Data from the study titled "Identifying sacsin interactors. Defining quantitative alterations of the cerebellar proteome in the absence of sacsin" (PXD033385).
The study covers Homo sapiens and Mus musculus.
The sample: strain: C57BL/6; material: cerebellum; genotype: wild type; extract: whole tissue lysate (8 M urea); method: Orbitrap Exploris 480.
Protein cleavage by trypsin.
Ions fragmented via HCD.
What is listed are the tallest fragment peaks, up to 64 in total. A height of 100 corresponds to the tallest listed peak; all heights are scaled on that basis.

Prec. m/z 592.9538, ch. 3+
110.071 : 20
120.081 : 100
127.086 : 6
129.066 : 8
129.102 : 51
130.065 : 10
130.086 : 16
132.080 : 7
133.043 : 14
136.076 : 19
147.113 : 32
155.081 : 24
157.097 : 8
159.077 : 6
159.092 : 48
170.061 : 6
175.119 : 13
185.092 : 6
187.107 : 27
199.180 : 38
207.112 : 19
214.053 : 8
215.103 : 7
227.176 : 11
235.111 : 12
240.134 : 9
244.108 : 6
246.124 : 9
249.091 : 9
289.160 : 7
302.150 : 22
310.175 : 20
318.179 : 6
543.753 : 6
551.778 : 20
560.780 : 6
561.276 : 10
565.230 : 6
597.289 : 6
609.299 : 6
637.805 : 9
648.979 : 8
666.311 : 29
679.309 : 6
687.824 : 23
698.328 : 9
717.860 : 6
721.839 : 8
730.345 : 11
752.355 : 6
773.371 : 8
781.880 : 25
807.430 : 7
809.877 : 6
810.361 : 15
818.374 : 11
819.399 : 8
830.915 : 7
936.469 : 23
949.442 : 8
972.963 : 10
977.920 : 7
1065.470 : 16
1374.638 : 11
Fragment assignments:
mz,ion
129.102,y1-H2O
130.086,y1-NH3
133.043,Imm-C(cam)
147.113,y1
187.107,a2
215.103,b2
310.175,y6++
318.179,y3
717.860,y13++
721.839,b13-NH3++
730.345,b13++
773.371,y14-NH3++
781.880,y14++
Best hit: DVQDRLAC(+57.02)AESTLGNK
Est. probability: 90%
PTMs: carbamidomethylation on C8; Calculated monoisotopic mass: 1775.8472 Da; Bonds covered: 5 of 15; From protein: Nesprin-1 (Syne1, Q6ZWR6); Protein's organism: Mus musculus